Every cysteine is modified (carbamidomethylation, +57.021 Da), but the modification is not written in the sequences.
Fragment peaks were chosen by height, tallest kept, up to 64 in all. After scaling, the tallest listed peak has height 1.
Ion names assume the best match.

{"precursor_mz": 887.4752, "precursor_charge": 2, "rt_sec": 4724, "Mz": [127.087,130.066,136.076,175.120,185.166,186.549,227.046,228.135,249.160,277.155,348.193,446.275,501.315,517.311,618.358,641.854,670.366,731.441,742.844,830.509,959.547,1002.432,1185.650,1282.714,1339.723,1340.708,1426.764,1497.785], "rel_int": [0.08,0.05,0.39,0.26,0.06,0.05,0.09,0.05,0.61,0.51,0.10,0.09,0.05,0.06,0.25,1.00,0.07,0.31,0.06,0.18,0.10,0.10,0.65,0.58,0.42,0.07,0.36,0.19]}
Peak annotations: 175.120: y(1) +R, 446.275: y(4) +GTL, 517.311: y(5) +A, 618.358: y(6) +T, 731.441: y(7) +L, 830.509: y(8) +V, 959.547: y(9) +E, 1185.650: y(11) +PE, 1282.714: y(12) +P, 641.854: y(12)(2+), 1339.723: y(13) +G, 670.366: y(13)(2+), 1426.764: y(14) +S, 1497.785: y(15) +A, 277.155: b(2) +LY, 348.193: b(3) +A, 249.160: a(2), 136.076: immonium Y
Assignment: LYASGPPEEVLTAGTLR
Assignment confidence: very high, 99%
Modifications: none; Elemental formula: C79H128N20O26; Precursor mass error: +2.8 ppm; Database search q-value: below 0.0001; Protein: ABC transporter related protein (Pden_3525, A1B7V1); Observed mass: 1772.936 Da

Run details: organism=Paracoccus denitrificans PD1222. The sample: strain: PD1222; material: cells; time: mid-exponential phase; extract: SDS lysate, tryptic peptides (SP3). Peptides were produced with trypsin as the protease. Which instrument? Q Exactive.